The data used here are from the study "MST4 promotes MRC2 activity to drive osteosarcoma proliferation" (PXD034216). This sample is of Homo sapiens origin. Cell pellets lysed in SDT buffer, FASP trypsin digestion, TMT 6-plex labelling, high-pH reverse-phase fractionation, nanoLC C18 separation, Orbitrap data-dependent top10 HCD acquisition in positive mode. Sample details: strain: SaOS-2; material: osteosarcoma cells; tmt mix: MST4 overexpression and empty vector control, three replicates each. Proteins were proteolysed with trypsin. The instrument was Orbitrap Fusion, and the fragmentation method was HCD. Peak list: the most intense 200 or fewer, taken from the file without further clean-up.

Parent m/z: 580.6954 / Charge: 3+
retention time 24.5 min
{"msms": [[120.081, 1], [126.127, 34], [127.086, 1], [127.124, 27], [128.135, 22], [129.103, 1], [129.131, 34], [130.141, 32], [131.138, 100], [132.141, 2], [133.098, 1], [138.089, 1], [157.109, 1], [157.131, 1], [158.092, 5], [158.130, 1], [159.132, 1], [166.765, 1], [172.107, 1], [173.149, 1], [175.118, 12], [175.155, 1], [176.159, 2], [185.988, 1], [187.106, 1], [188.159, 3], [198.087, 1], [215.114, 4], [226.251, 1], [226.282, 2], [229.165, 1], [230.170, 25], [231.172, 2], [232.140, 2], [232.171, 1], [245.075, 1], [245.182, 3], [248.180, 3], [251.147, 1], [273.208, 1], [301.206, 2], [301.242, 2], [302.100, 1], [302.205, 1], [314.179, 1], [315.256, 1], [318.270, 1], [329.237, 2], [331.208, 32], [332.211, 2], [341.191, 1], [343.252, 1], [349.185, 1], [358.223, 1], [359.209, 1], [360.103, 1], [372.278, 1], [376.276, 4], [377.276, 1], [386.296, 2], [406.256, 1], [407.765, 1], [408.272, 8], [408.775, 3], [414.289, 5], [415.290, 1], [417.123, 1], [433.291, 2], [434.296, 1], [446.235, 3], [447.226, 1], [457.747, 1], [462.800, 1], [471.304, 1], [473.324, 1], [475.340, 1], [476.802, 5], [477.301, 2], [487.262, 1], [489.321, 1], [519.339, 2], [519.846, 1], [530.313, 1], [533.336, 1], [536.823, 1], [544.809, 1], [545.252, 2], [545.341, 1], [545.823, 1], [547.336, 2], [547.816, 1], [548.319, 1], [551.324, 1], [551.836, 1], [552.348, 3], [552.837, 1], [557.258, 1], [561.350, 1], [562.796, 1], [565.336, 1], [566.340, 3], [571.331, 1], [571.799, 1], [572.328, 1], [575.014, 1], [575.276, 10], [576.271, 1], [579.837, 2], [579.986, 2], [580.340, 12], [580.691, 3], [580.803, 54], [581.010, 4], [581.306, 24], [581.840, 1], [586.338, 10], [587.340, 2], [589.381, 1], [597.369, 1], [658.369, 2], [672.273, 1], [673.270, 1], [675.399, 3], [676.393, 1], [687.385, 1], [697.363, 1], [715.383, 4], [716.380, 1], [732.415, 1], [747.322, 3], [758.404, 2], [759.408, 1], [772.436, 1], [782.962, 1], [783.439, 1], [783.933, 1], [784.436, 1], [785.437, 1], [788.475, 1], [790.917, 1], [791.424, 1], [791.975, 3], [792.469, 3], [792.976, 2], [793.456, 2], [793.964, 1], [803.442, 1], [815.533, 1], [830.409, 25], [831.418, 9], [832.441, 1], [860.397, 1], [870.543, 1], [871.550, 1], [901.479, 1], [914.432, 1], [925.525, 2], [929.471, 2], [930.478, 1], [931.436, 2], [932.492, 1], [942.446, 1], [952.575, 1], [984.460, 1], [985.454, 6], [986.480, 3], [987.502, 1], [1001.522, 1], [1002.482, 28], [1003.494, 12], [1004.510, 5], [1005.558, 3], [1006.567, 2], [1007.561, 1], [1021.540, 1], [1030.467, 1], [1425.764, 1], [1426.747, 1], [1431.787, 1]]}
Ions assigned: 126.127: reporter ion; 127.124: reporter ion; 128.135: reporter ion; 129.131: reporter ion; 130.141: reporter ion; 131.138: reporter ion; 132.141: reporter ion M+1; 230.170: intact tag; 231.172: intact tag M+1; 315.256: a1+; 343.252: b1+; 376.276: y1+; 377.276: y1+ M+1; 408.272: b3++; 408.775: b3++ M+1; 433.291: y2+; 434.296: y2+ M+1; 476.802: b4++; 477.301: b4++ M+1; 530.313: y3-NH3+; 533.336: b5++; 547.336: y3+; 575.014: parent-NH3+++; 580.691: parent+++; 597.369: b6++; 658.369: y4-NH3+; 675.399: y4+; 788.475: y5+; 815.533: b3+; 925.525: y6+; 952.575: b4+
Sequence: (tmt)-IK(tmt)DHIQNGK(tmt) - 0.90
Modified residues: a TMT 6/10/11-plex tag on the N-terminus, a TMT 6/10/11-plex tag on K2 and a TMT 6/10/11-plex tag on K9 | Formula: C69[13C]12H137N18[15N]3O20 | Calculated mass: 1739.0662 Da | Precursor error: -1.1 ppm | Share of listed intensity explained: 43% | Bond coverage: 7 of 8 | Organism: Homo sapiens | Neutral mass: 1739.064 Da | Residues whose order the peaks leave open: K2-D3